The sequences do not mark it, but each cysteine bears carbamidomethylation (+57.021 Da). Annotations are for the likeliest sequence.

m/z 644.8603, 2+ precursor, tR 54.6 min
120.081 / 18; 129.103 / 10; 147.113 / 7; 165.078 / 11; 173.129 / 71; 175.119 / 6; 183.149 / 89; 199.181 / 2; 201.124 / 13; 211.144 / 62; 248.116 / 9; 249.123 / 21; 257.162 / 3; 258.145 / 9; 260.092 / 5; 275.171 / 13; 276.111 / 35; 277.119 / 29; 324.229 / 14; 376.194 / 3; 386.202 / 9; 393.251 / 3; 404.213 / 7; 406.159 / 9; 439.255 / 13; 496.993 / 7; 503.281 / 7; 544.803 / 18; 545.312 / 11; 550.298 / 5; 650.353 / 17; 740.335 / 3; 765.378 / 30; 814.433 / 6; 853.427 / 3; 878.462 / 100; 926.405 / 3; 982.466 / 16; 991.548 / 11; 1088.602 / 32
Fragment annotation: F immonium 120.081; y1-H2O 129.103; y1 147.113; a2 173.129; internal IP-CO 183.149; b2 201.124; internal IP 211.144; y2-H2O 257.162; y2-NH3 258.145; y2 275.171; internal IPI 324.229; y3-H2O 386.202; b4-H2O 393.251; y3 404.213; internal PILD 439.255; y4 503.281; y9++ 544.803; y5 650.353; y6 765.378; y7 878.462; y8 991.548; y9 1088.602
Candidate peptides:
  SIPILDFVEQK [very strong]
Mods: none
Elemental formula: C60H97N13O18
Theoretical neutral mass: 1287.7075 Da
Error: -1.1 ppm
Source protein: Cilia- and flagella-associated protein 36 (CFAP36, Q96G28)
Species: Homo sapiens
Order taken from the database: S1-I2

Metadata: Biological source: Homo sapiens. These are HCD spectra.